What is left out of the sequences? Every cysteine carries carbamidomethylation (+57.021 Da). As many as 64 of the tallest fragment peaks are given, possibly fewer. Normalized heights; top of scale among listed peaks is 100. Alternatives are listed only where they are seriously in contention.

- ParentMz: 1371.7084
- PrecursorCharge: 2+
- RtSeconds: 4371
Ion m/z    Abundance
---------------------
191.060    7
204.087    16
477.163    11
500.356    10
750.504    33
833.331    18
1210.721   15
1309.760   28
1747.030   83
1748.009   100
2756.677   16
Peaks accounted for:
500.356: y4
750.504: y6 +HI
1747.030: y16
477.163: b4
833.331: b7 +ENL
Peptide: M(+15.99)DVDENLYPDLLVGSLSDHIVLLR
Reliability: about even

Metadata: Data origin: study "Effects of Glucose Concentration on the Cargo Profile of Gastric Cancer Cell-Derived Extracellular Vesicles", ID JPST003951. In terms of species, the sample is from Mus musculus. Recorded for this sample: strain: GAN-KP gastric cancer cells; material: extracellular vesicles from conditioned medium. Proteolytic enzyme: trypsin. MS instrument: Q Exactive.